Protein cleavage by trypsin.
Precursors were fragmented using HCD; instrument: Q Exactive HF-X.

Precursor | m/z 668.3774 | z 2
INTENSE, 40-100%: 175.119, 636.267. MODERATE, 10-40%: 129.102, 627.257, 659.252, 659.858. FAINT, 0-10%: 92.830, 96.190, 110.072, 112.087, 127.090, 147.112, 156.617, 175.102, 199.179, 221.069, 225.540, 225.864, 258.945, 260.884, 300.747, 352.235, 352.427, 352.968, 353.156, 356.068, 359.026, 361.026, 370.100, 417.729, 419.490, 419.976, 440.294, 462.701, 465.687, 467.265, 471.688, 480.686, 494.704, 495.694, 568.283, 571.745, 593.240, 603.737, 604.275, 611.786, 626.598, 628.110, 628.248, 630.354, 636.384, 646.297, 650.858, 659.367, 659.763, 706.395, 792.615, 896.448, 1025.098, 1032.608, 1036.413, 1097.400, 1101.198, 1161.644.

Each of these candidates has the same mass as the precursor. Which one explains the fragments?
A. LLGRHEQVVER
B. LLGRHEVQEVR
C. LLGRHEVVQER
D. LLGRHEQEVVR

Answer: A
The matched b and y ions number 9 for A, 7 for B, 7 for C and 7 for D.

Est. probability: 0.98
Assignments: {"y1": 175.12, "y5": 630.35, "y7": 896.45, "b4": 440.29, "b6": 706.40, "b7++": 417.73, "b8++": 467.27, "b9": 1032.61, "b10": 1161.64, "a2": 199.18, "precursor-H2O++": 659.37, "precursor-NH3++": 659.86, "H immonium": 110.07, "R-NH3 immonium": 112.09}